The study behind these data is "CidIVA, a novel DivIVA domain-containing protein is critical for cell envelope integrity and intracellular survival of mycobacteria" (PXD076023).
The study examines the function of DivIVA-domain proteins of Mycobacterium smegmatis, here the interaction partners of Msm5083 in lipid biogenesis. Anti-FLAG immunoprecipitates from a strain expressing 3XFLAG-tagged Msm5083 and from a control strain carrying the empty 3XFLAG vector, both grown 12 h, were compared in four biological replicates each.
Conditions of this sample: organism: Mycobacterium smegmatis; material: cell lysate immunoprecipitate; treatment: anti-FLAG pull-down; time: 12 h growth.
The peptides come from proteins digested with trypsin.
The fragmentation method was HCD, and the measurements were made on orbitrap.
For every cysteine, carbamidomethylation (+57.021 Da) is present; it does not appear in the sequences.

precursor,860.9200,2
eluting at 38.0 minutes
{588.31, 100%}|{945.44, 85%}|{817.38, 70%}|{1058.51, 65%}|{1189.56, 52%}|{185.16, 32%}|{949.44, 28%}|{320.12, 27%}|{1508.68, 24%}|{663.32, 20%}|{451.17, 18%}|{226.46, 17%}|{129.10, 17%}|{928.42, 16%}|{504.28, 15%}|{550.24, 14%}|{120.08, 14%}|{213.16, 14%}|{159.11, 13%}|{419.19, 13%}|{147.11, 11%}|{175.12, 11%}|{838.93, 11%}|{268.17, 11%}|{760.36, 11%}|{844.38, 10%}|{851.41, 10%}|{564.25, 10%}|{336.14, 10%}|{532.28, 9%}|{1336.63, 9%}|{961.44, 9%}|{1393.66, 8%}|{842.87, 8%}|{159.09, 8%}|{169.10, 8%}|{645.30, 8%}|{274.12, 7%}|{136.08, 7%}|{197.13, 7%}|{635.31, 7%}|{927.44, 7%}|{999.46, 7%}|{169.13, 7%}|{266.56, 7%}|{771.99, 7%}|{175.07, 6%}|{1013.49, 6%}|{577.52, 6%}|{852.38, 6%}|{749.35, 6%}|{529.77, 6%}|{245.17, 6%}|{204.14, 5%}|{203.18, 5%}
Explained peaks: y(1) +R 175.12; y(6) 588.31; y(8) +GD 760.36; y(9) +G 817.38; y(10) +Q 945.44; y(11) +I 1058.51; y(12) +M 1189.56; y(13) +F 1336.63; y(14) +G 1393.66; y(15) +D 1508.68; b(2) +VI 213.16; b(5) +DGF 532.28; b(6) +M 663.32; a(2) 185.16; a(5) 504.28; internal DGF 320.12; internal GFM 336.14; internal DGFM 451.17; immonium F 120.08
Leading candidate: VIDGFMIQGGDPTGTGR
ID confidence: 99%
Other possibilities: none
Mods: none | Calculated monoisotopic mass: 1719.8250 Da | Error: +0.2 ppm | Bond coverage: 10 of 16 | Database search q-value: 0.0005